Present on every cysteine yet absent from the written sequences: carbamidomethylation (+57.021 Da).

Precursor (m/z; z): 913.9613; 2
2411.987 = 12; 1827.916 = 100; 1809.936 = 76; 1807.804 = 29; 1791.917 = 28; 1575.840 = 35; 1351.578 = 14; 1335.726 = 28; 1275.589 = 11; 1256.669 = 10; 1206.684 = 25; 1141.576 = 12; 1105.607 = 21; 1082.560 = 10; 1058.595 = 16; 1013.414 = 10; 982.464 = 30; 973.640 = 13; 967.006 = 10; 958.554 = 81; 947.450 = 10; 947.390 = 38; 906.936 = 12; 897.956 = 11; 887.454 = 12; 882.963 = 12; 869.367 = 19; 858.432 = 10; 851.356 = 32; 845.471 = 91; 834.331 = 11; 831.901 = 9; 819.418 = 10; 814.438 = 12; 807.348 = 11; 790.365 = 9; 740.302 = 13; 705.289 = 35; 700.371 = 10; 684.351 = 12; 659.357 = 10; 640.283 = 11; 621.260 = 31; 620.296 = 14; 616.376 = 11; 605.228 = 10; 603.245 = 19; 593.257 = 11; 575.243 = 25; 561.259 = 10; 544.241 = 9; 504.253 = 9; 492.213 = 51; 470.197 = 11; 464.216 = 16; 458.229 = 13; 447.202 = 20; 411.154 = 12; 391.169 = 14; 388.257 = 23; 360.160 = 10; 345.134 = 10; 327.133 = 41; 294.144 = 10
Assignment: ESQFETFITQEVIQK - 99%
Modifications: none; Chemical formula: C82H127N19O28; Monoisotopic mass: 1825.9098 Da; Intensity explained: 44%; Observed mass: 1825.908 Da
Labelled peaks: 327.133 b3-18; 345.134 b3; 388.257 y3; 458.229 TQEV internal; 464.216 a4; 492.213 b4; 593.257 a5; 603.245 b5-18; 616.376 y5; 621.260 b5; 659.357 y11-18^2+; 705.289 b6-17; 845.471 y7; 851.356 b7-18; 869.367 b7; 958.554 y8; 982.464 b8; 1105.607 y9; 1206.684 y10; 1335.726 y11

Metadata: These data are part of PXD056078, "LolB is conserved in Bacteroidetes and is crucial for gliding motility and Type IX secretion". Sample species: Flavobacterium johnsoniae. Membranes pelleted by ultracentrifugation, inner membrane solubilized with N-lauroylsarcosine; FASP trypsin digestion; nanoElute2 60 min gradient, C18 25 cm column; timsTOF Pro PASEF; PEAKS label-free quantification. The protein sample was treated with trypsin for digestion. Which instrument? timsTOF Pro.